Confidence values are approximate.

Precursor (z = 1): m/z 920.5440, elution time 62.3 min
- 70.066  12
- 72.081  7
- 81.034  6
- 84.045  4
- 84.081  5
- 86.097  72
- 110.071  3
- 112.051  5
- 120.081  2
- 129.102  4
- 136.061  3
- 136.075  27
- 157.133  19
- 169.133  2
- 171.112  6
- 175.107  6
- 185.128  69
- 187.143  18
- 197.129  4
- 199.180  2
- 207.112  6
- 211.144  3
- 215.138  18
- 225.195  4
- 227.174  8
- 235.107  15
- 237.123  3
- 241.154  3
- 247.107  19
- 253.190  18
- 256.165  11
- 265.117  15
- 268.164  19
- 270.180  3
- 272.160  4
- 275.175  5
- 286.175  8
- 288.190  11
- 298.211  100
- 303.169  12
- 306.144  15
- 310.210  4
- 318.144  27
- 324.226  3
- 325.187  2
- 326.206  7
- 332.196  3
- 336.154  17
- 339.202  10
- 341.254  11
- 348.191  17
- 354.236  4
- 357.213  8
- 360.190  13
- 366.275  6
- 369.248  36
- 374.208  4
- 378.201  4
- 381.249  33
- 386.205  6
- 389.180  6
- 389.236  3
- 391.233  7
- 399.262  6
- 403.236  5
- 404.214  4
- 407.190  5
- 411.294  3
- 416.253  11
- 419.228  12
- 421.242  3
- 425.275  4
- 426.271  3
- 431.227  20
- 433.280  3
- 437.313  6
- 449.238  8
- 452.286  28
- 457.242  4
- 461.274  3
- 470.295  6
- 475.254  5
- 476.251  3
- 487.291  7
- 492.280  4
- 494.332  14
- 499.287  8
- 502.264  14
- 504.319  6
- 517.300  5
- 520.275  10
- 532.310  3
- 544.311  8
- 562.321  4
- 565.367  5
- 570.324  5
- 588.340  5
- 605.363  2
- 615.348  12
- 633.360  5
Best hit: ALLAYTLGV
Certainty: 99%
PTMs: none | Theoretical neutral mass: 919.5379 Da | Backbone bonds with an ion: 6 of 8 | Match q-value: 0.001 | Precursor neutral mass: 919.537 Da | Order taken from the database: A1-L2, G8-V9
Interpreted peaks: 298.211 b3; 86.097 Imm-L/I; 185.128 b2; 369.248 b4; 136.075 Imm-Y; 318.144 int AYT-H2O; 157.133 a2; 336.154 int AYT; 348.191 int LAY; 360.190 int YTL-H2O; 615.348 b6-H2O; 288.190 y3; 341.254 a4; 449.238 int LAYT; 72.081 Imm-V; 175.107 y2; 504.319 a5; 633.360 b6; 272.160 int TLG; 378.201 int YTL; 270.180 y3-H2O; 389.236 y4; 532.310 b5; 461.274 int LLAY; 605.363 a6

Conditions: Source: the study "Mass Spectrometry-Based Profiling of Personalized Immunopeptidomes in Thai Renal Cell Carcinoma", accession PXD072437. The origin of the sample is Homo sapiens. Conditions of this sample: material: kidney tumour tissue; clinical group: renal cell carcinoma; extract: HLA class I immunopeptides (W6/32 immunoprecipitation); fraction: 7. Protease digestion: not performed. Acquisition instrument: Q Exactive HF.